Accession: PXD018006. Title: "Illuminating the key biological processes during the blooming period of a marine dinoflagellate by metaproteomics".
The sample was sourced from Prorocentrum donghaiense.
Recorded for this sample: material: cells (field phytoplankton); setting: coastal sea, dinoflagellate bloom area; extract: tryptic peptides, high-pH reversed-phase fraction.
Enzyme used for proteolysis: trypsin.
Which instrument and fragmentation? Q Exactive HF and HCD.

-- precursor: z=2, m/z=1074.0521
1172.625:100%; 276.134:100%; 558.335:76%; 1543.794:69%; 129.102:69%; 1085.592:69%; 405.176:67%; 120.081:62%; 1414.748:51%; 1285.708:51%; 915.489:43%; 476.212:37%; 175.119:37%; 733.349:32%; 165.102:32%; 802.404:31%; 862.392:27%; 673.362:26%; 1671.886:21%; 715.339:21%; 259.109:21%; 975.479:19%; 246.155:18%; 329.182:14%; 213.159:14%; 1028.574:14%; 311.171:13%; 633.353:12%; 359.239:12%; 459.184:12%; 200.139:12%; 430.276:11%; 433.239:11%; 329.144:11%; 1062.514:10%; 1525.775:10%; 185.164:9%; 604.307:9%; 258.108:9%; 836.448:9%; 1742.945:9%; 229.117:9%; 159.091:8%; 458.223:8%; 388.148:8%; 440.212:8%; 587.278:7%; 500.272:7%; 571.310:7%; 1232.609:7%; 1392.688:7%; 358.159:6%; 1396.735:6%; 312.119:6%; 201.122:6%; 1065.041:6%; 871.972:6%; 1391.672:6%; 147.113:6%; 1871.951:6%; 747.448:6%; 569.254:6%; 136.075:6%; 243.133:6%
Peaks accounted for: 175.119 = y1, 246.155 = y2, 359.239 = y3, 430.276 = y4, 558.335 = y5, 673.362 = y6, 802.404 = y7, 915.489 = y8, 1028.574 = y9, 1085.592 = y10, 1172.625 = y11, 1285.708 = y12, 1414.748 = y13, 1543.794 = y14, 1671.886 = y15, 836.448 = y15++, 871.972 = y16++, 1871.951 = y17, 276.134 = b2, 405.176 = b3, 476.212 = b4, 604.307 = b5, 733.349 = b6, 862.392 = b7, 975.479 = b8, 1062.514 = b9, 1232.609 = b11, 1396.735 = y13-H2O, 1525.775 = y14-H2O, 259.109 = b2-NH3, 388.148 = b3-NH3, 459.184 = b4-NH3, 587.278 = b5-NH3, 715.339 = b6-H2O, 1065.041 = p-H2O++, 200.139 = int AK, 201.122 = int LS, 243.133 = int EL, 258.108 = int QE, 311.171 = int EAK-H2O, 329.144 = int QEA, 329.182 = int EAK, 358.159 = int LED, 458.223 = int EAKE, 500.272 = int KEEL, 120.081 = immonium F
Assignment: FQEAKEELSGLLEDQALAR
Est. probability: 99%
PTMs: none
Monoisotopic mass: 2146.0906 Da
Intensity explained: 84%
Cleavages seen: 17 of 18
Protein: Uncharacterized protein (PCOR1329_LOCUS34913, A0ABN9T3J5)
Neutral mass: 2146.090 Da